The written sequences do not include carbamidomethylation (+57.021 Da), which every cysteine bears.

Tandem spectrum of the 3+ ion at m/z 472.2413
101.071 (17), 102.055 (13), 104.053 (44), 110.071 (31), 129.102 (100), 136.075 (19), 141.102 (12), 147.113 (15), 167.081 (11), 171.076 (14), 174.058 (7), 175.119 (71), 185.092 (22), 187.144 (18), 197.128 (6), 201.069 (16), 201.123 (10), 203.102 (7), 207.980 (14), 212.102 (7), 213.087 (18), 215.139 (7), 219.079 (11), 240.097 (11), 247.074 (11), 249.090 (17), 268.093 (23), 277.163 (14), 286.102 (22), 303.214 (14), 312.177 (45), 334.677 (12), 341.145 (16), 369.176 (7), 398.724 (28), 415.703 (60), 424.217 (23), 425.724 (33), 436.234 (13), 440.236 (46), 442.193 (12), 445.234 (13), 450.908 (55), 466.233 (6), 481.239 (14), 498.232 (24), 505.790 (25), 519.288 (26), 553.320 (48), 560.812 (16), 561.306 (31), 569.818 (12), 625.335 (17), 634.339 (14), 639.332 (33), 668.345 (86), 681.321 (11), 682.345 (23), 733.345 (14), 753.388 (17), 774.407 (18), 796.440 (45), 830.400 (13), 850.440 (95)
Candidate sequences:
- M[+15.9949]EQTIKDLQHR (confidence 0.99)
Modified residues: oxidation on M1
Calculated monoisotopic mass: 1413.7034 Da
Share of listed intensity explained: 48%
Backbone bonds with an ion: 9 of 10
Neutral mass: 1413.702 Da
Cleavage: one end was not made by the enzyme
Residues whose order the peaks leave open: T4-I5
Fragment matches: 175.12 is y1, 312.18 is y2, 440.24 is y3, 553.32 is y4, 277.16 is y4^2, 668.35 is y5, 334.68 is y5^2, 796.44 is y6, 398.72 is y6^2, 505.79 is y8^2, 569.82 is y9^2, 634.34 is y10^2, 560.81 is y9-H2O^2, 561.31 is y9-NH3^2, 625.34 is y10-H2O^2, 213.09 is b2-CH4SO, 341.15 is b3-CH4SO, 442.19 is b4-CH4SO, 249.09 is a2, 450.91 is prec-CH4SO^3, 466.23 is prec-H2O^3, 101.07 is Q immonium, 102.06 is E immonium, 104.05 is M immonium, 110.07 is H immonium

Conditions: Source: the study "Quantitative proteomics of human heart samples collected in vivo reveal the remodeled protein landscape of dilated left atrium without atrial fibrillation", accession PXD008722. Organism(s): Homo sapiens. For digestion, trypsin was used. Instrument: Q Exactive (fragmentation by HCD).